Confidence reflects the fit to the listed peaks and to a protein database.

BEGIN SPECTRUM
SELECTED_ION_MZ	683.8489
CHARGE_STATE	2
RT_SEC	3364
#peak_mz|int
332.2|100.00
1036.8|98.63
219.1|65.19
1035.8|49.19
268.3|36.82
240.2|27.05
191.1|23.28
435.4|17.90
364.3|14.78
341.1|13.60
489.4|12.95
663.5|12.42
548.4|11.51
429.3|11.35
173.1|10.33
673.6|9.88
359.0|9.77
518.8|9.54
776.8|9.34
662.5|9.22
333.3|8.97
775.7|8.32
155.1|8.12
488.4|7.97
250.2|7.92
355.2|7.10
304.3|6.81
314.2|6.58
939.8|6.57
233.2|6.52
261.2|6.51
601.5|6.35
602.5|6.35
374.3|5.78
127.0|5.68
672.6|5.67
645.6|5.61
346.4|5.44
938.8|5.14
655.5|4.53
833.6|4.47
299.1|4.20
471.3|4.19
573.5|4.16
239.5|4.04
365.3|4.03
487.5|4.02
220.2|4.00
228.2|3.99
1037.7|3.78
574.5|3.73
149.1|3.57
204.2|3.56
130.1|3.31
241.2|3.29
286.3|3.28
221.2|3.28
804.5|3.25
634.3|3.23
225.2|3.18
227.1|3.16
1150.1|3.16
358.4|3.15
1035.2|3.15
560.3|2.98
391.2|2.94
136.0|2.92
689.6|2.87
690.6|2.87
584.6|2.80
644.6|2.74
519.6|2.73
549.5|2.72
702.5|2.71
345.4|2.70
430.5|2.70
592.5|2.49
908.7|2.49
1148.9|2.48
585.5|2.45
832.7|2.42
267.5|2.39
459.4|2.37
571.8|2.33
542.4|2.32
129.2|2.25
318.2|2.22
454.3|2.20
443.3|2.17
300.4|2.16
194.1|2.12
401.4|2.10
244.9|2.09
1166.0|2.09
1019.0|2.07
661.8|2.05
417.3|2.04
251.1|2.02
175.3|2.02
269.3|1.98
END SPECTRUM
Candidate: M[Oxidation]AIPYLNLAC[Carbamidomethyl]GK
Probability correct: 99%
Alternatives: none found
Mods: oxidation on M1 and carbamidomethylation on C10 | Chemical formula: C60H99N15O17S2 | Calculated mass: 1365.6785 Da | Mass error: +3.5 ppm | Share of listed intensity explained: 40% | Backbone bonds with an ion: 9 of 11
Peak annotations:
- 204.2: y2
- 364.3: y3
- 435.4: y4
- 548.4: y5
- 662.5: y6
- 775.7: y7
- 1035.8: y9
- 219.1: b2
- 332.2: b3
- 429.3: b4
- 592.5: b5
- 129.2: y1-H2O
- 417.3: y4-H2O
- 314.2: b3-H2O
- 191.1: a2
- 304.3: a3
- 401.4: a4
- 365.3: y3 13C
- 430.5: b4 13C
- 549.5: y5 13C

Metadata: The specimen is from Sus scrofa domesticus. Sample conditions: strain: Yorkshire; material: seminal plasma extracellular vesicles; extract: ultracentrifugation-isolated vesicles, urea lysis, FASP trypsin digest. Protease: trypsin. The mass spectrometer used was Orbitrap Fusion, with HCD as the fragmentation method. Expect fragment mass errors of up to 0.5 m/z.